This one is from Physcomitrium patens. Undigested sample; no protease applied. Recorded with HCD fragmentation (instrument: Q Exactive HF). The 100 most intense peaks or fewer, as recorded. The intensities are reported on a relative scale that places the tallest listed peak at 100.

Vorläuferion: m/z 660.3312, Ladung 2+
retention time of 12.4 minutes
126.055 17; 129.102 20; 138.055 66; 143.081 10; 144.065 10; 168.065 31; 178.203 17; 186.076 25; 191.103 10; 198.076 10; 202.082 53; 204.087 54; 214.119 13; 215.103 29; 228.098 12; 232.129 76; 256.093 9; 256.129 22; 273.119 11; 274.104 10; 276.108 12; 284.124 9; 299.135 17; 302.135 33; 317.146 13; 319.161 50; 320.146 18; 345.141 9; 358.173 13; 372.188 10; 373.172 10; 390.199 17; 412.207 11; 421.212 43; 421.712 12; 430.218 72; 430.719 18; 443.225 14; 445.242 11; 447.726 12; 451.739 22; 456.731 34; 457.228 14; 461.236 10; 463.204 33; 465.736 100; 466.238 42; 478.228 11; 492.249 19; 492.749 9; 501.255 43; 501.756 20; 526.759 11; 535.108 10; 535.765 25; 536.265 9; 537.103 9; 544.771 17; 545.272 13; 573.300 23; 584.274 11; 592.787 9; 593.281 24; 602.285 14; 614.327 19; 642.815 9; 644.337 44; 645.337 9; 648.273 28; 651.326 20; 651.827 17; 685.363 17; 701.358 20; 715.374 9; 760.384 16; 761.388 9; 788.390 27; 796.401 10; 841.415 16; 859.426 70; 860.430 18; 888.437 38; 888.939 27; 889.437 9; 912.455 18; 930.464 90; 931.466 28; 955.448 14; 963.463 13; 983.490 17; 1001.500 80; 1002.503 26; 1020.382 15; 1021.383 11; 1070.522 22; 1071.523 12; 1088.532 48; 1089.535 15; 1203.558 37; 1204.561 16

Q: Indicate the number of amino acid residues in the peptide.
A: Length: 15 residues.

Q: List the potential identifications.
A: {"GSTAKQAGSAAASNV": "high"}

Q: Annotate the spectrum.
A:
internal AA	143.081
internal SN	202.082
y2-H2O	214.119
y2-NH3	215.103
b3-H2O	228.098
y2	232.129
internal ASN	273.119
b4-H2O	299.135
y3-NH3	302.135
b4	317.146
y3	319.161
y4-H2O	372.188
y4-NH3	373.172
y4	390.199
b10-H2O(2+)	421.212
b10-H2O(2+)+i	421.712
b10(2+)	430.218
b10(2+)+i	430.719
y5-H2O	443.225
b5	445.242
b11-H2O(2+)	456.731
y5	461.236
b11(2+)	465.736
b11(2+)+i	466.238
b12-H2O(2+)	492.249
b12-H2O(2+)+i	492.749
b12(2+)	501.255
b12(2+)+i	501.756
b13-H2O(2+)	535.765
b13-H2O(2+)+i	536.265
b13(2+)	544.771
b13(2+)+i	545.272
b6	573.300
b14-H2O(2+)	592.787
b14-NH3(2+)	593.281
b7	644.337
b7+i	645.337
parent-H2O(2+)	651.326
parent-H2O(2+)+i	651.827
b8	701.358
b9	788.390
b10-H2O	841.415
b10	859.426
b10+i	860.430
b11-H2O	912.455
b11	930.464
b11+i	931.466
b12-H2O	983.490
b12	1001.500
b12+i	1002.503
b13-H2O	1070.522
b13-H2O+i	1071.523
b13	1088.532
b13+i	1089.535

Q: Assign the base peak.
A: The signal at m/z 465.736 is annotated b11(2+): the first 11 residues (GSTAKQAGSAA), charge 2+.

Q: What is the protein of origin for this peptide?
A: Uncharacterized protein (LOC112272658, A0A2K1IX92), residues 135 to 149.

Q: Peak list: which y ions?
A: y2, y3, y4 and y5.